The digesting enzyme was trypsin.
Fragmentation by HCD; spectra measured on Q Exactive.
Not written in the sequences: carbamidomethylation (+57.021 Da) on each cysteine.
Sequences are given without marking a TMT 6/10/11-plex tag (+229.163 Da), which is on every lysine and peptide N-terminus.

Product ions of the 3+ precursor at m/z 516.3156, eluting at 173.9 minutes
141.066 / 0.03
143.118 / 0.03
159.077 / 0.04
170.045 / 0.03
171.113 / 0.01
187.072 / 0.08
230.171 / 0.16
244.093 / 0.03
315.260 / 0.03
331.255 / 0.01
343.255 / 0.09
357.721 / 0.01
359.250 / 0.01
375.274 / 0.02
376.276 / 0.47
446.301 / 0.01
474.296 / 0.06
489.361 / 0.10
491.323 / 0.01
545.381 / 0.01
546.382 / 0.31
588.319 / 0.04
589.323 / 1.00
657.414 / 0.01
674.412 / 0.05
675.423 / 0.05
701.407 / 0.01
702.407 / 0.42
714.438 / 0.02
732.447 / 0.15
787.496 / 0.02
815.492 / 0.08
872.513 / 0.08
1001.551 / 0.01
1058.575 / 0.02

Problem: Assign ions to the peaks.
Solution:
- internal LG-CO, 143.118
- internal GE-CO, 159.077
- internal LG, 171.113
- internal GE, 187.072
- tag ion, 230.171
- internal GEG, 244.093
- a1, 315.260
- b1, 343.255
- y5-H2O^2, 357.721
- y1-NH3, 359.250
- y1, 376.276
- a2, 446.301
- b2, 474.296
- y2, 489.361
- y3, 546.382
- b3, 589.323
- y4-H2O, 657.414
- a4, 674.412
- y4, 675.423
- b4, 702.407
- y5-H2O, 714.438
- y5, 732.447
- a5, 787.496
- b5, 815.492
- b6, 872.513
- b7, 1001.551
- b8, 1058.575

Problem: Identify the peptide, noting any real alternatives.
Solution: LMDLLGEGLK
Confidence: firm, 99%
Close rivals: nothing close

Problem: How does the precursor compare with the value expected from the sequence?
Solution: Compared with the calculated m/z (516.3141), the error amounts to +2.8 ppm.

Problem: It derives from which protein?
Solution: Arginine--tRNA ligase, cytoplasmic (RARS1, P54136), residues 462 to 471.

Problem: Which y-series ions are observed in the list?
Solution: y1, y2, y3, y4 and y5.

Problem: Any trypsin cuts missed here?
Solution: No missed cleavages.